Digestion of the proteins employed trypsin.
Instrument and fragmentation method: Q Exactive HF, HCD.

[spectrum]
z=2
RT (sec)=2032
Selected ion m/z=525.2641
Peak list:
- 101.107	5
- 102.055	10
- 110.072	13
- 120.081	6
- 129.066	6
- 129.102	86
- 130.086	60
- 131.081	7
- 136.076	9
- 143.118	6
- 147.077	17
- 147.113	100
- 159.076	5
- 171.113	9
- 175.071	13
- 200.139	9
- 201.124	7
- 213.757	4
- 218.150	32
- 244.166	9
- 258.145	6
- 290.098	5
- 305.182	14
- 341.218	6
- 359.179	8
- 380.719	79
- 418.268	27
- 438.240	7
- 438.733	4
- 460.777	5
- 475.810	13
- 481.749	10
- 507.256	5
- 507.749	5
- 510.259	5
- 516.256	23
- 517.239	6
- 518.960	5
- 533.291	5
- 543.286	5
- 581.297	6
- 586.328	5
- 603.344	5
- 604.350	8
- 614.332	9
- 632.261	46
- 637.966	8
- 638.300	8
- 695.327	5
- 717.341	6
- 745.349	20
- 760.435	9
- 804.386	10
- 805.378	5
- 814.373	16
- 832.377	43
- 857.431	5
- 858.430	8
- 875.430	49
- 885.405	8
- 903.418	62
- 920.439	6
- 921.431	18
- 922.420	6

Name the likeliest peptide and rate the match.
SSDARDLSAK 0.99

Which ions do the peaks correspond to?
101.107 Imm-K, 129.102 y1-H2O, 130.086 y1-NH3, 131.081 int SA-CO, 147.077 a2, 147.113 y1, 159.076 int SA, 175.071 b2, 200.139 y2-H2O, 201.124 y2-NH3, 218.150 y2, 258.145 y5-H2O(2+), 290.098 b3, 305.182 y3, 380.719 y7(2+), 418.268 y4, 481.749 y9(2+), 516.256 prec-H2O(2+), 517.239 b5, 533.291 y5, 632.261 b6, 745.349 b7, 760.435 y7, 804.386 a8, 814.373 b8-H2O, 832.377 b8, 858.430 y8-NH3, 885.405 b9-H2O, 903.418 b9

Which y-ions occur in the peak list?
y1, y2, y3, y4, y5, y7 and y9.

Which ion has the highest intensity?
The annotation at m/z 147.113 is y1, which stands for the last residue (K), charge 1+.

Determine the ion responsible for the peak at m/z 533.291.
mz=533.291; ion=y5; description=the last 5 residues (DLSAK), charge 1+

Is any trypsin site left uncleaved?
missed=1; after R5.